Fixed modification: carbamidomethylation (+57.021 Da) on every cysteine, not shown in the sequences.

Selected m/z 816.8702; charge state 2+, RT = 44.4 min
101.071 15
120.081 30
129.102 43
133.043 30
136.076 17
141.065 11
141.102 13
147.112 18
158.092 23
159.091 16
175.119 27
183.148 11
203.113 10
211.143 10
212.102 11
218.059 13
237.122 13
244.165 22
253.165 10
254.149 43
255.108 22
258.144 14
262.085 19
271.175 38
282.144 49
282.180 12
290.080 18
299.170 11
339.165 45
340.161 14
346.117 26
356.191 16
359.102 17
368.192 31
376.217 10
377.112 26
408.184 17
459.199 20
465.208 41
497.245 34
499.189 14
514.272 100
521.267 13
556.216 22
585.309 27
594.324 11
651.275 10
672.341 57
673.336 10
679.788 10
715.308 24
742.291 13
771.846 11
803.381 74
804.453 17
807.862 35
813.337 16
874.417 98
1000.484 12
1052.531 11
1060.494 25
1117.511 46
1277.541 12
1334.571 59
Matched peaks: no assignments
Putative IDs: none found
Neutral mass: 1631.726 Da

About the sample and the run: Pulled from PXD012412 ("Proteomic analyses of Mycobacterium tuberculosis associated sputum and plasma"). Species listed for the study: Mycobacterium tuberculosis and Homo sapiens. Conditions of this sample: extract: FASP tryptic digest. Proteins were digested with trypsin. The mass spectrometer used was Q Exactive, with HCD as the fragmentation method.